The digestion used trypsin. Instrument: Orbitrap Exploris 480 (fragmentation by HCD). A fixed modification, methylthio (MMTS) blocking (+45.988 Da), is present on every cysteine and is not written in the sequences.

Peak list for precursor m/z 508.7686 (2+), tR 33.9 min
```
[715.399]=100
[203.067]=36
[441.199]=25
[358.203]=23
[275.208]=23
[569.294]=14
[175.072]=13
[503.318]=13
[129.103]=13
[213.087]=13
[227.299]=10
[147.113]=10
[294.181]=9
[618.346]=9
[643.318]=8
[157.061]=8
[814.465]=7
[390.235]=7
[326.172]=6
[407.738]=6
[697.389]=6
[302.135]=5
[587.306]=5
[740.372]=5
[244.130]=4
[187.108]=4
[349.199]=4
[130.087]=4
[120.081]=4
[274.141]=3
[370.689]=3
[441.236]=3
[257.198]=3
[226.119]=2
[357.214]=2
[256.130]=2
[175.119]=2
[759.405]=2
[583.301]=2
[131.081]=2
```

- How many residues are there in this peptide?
  It contains 9 residues.

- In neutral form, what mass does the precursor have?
  1015.523 Da [(m/z − 1.00728) × 2].

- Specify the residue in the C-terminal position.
  That is lysine (K).

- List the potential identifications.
  SDVPDIDKK
Match confidence: 0.99

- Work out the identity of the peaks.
  129.103 is y1-H2O, 130.087 is y1-NH3, 147.113 is y1, 175.072 is a2, 203.067 is b2, 213.087 is int(PD), 244.130 is int(DK), 257.198 is y2-H2O, 274.141 is a3, 275.208 is y2, 302.135 is b3, 326.172 is int(PDI), 349.199 is y6-H2O++, 357.214 is int(IDK), 358.203 is y6++, 390.235 is y3, 407.738 is y7++, 441.199 is int(PDID), 503.318 is y4, 569.294 is int(PDIDK), 618.346 is y5, 697.389 is y6-H2O, 715.399 is y6, 814.465 is y7